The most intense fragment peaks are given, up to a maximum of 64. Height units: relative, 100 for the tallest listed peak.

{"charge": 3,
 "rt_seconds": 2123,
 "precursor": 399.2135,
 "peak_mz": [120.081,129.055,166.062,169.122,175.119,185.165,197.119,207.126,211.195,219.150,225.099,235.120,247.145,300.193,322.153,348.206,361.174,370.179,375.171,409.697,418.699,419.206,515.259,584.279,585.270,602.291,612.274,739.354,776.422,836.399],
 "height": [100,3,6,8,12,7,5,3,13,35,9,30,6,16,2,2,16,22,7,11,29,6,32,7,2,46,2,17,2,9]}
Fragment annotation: y1+ 175.119, y4+ 515.259, y5+ 602.291, y6+ 739.354, y6++ 370.179, y7+ 836.399, y7++ 418.699, b2+ 247.145, y5-H2O+ 584.279, y5-NH3+ 585.270, y6-H2O++ 361.174, y7-H2O++ 409.697, a2+ 219.150, int. PH-CO 207.126, int. HS 225.099, int. PH 235.120, int. PHS 322.153, int. LPH 348.206, int. PHSP 419.206, imm F 120.081
Possible identities: {"FVLPHSPQDR": "99%"}
Modified residues: none; Chemical formula: C54H82N16O15; Theoretical neutral mass: 1194.6146 Da; Precursor mass error: +3.4 ppm; Explained intensity: 85%; Cleavages seen: 6 of 9; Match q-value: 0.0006; Source protein: D-erythritol 1-phosphate dehydrogenase (eryB, Q2YIQ2); Position in protein: 90-99; Measured neutral mass: 1194.619 Da

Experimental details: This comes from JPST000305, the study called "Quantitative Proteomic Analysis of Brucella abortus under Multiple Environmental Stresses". Origin (species): Brucella abortus. Brucella abortus was exposed for 3 h to seven single stresses (serum, nutrient starvation, acid/heat/salt/osmotic, peroxide/nitric oxide, oxygen deficiency, iron limitation, polymyxin B) and a combined multi-stress, then compared with a control grown in tryptic soy broth. Label-free proteomics quantified the proteome changes, with two biological and two technical replicates per condition. The sample: strain: 104-M; material: cells. Enzyme used for proteolysis: trypsin. Instrument for these spectra: Q Exactive.